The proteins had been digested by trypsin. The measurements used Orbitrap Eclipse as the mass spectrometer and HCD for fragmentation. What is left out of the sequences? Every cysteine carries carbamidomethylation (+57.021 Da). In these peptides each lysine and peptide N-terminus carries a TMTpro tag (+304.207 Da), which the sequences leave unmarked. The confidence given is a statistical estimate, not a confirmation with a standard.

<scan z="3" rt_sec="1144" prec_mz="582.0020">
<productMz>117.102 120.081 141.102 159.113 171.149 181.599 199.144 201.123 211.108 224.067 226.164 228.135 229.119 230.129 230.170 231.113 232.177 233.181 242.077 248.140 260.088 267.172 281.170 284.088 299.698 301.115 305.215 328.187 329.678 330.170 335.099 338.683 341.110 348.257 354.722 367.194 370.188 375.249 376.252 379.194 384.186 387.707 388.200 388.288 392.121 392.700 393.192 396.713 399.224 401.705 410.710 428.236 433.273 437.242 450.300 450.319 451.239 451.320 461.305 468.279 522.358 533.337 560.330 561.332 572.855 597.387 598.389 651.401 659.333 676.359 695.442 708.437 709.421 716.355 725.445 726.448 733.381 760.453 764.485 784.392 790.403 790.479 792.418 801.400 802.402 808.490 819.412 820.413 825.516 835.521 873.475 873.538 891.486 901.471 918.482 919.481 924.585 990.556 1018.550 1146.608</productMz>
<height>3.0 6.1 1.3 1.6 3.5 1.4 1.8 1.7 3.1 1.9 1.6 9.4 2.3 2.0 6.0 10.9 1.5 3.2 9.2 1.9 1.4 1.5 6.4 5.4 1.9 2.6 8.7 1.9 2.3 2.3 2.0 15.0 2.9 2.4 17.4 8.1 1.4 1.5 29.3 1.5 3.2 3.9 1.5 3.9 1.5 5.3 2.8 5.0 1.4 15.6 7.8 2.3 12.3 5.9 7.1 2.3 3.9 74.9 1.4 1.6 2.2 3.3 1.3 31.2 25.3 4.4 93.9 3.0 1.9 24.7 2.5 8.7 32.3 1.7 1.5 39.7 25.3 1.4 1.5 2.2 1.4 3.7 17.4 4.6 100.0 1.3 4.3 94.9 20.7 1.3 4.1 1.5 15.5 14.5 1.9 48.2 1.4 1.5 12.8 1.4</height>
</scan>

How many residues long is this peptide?
Length: 11 residues.

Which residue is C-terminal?
Lysine (K).

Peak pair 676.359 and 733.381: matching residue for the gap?
The observed gap, 57.022, agrees with the residue mass of glycine (G), 57.021.

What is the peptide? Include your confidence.
AGQDGSVVQFK
Confidence: confident

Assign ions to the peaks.
y1 451.32 | y1++ 226.16 | y2 598.39 | y2++ 299.70 | y3 726.45 | y4 825.52 | y5 924.59 | b1 376.25 | b2 433.27 | b3 561.33 | b4 676.36 | b5 733.38 | b6 820.41 | b7 919.48 | b8 1018.55 | b9 1146.61 | y3-H2O 708.44 | y3-NH3 709.42 | y4-NH3 808.49 | b4-NH3 659.33 | b5-NH3 716.36 | b6-H2O 802.40 | b7-H2O 901.47 | a1 348.26 | a3 533.34 | a6 792.42 | a7 891.49 | a8 990.56 | VV-CO internal 171.15 | VV internal 199.14 | VQ internal 228.14 | DGS-H2O internal 242.08 | DGS internal 260.09 | GQD internal 301.12 | imm(F) 120.08 | tag ion 305.22